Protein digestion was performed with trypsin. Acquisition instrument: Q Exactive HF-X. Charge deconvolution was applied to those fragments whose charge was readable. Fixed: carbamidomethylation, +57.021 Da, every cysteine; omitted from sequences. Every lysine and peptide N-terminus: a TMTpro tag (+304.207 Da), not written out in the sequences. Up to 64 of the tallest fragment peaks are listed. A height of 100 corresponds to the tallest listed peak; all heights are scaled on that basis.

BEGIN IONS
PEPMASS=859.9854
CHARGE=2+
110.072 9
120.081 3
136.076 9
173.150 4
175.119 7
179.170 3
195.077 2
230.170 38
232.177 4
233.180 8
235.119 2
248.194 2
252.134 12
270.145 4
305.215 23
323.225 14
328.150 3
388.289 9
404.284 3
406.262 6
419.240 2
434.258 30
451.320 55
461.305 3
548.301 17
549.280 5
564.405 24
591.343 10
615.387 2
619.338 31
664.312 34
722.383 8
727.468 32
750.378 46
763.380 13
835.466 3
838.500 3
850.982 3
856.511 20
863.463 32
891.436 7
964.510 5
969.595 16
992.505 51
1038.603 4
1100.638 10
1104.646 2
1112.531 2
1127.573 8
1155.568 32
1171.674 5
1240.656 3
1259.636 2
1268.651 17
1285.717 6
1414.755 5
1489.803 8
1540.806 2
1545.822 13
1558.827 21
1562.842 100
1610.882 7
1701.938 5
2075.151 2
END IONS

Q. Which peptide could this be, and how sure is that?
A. ENAMLEYLK
ID confidence: 99%

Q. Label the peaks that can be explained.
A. 136.08: immonium Y; 305.22: cleaved tag; 406.26: a1; 434.26: b1; 451.32: y1; 548.30: b2; 564.41: y2; 591.34: a3; 619.34: b3; 722.38: a4; 727.47: y3; 750.38: b4; 835.47: a5; 838.50: y4-H2O; 850.98: precursor-H2O²⁺; 856.51: y4; 863.46: b5; 964.51: a6; 969.60: y5; 992.51: b6; 1100.64: y6; 1127.57: a7; 1155.57: b7; 1171.67: y7; 1240.66: a8; 1268.65: b8; 1285.72: y8

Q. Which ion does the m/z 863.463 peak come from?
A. The m/z 863.463 peak is b5, meaning the first 5 residues (ENAML), charge 1+.